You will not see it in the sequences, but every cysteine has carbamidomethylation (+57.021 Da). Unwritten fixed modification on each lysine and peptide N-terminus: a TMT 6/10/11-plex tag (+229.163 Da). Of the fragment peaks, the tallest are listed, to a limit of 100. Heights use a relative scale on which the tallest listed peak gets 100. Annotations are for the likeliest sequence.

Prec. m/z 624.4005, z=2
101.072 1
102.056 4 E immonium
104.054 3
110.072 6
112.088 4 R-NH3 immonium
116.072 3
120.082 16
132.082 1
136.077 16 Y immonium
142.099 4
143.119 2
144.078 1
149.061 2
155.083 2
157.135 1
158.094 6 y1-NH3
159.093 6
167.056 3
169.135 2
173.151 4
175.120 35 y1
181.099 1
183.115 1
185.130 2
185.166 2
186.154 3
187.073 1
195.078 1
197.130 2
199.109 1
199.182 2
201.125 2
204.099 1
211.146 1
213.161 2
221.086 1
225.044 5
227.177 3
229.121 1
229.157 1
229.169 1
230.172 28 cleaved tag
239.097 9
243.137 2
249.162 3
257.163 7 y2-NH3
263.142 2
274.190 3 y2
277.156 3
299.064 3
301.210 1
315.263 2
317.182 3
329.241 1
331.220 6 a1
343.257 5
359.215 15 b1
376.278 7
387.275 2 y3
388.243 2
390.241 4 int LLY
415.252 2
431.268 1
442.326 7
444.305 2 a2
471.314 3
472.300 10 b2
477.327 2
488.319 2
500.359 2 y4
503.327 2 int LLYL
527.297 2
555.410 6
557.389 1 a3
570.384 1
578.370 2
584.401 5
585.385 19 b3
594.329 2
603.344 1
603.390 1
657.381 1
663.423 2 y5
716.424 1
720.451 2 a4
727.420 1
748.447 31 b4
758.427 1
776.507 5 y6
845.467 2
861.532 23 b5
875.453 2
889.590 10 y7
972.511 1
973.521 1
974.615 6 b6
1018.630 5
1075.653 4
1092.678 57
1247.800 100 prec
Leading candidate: ELLYLIVR
How sure: 99%
Modified residues: only the fixed ones
Elemental formula: C57[13C]4H103N12[15N]O14
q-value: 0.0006
Observed mass: 1246.786 Da

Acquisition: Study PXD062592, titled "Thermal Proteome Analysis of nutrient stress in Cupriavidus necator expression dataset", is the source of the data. Source organism: Cupriavidus necator H16. The sample: strain: H16; material: cells. Digested with trypsin. The instrument used was Q Exactive. The peak lists were processed by MaxQuant, which moves fragments of known charge to their 1+ m/z.